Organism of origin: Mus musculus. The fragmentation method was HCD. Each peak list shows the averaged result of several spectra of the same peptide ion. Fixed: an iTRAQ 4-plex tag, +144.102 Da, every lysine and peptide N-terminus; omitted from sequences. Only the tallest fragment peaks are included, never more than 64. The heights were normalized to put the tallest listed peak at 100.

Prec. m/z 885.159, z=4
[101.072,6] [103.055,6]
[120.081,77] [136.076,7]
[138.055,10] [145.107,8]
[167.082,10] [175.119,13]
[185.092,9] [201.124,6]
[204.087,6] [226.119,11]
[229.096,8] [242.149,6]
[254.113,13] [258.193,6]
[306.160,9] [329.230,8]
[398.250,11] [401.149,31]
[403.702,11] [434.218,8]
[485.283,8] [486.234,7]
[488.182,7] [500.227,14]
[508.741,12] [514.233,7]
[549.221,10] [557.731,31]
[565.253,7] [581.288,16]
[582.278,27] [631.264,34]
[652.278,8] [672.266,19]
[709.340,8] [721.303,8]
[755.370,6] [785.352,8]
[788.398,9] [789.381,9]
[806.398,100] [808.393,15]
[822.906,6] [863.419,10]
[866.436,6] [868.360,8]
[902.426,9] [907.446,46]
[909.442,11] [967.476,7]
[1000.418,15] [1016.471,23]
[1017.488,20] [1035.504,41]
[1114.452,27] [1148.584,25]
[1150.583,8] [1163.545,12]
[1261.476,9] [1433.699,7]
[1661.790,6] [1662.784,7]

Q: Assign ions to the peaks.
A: 101.07: imm. Q, 120.08: imm. F, 145.11: intact tag, 167.08: int. SP-H2O, 175.12: y1, 185.09: int. SP, 201.12: int. LS, 226.12: int. PQ, 229.10: int. NN, 242.15: int. LQ, 258.19: b1, 306.16: y2, 329.23: b2, 398.25: b3-H3PO4, 401.15: int. PMGD, 403.70: y6(2+), 434.22: y3, 485.28: b4-H3PO4, 514.23: int. PMGDI, 565.25: b4-H2O, 581.29: y4, 652.28: b5-H2O, 709.34: y5, 788.40: b7-H3PO4, 806.40: y6, 868.36: b7-H2O, 902.43: b8-H3PO4, 907.45: y7, 909.44: y16-H2O(2+), 1000.42: b8, 1016.47: b9-H3PO4, 1017.49: y8-H2O, 1035.50: y8, 1114.45: b9, 1148.58: y9, 1163.55: b10-H3PO4

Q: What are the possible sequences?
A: IAS(+79.97)SSSENNFLSGSPSSPMGDILQTPQFQMR (prob. 85%) or IASS(+79.97)SSENNFLSGSPSSPMGDILQTPQFQMR (prob. 10%)
Too few site-determining ions to place the modification firmly.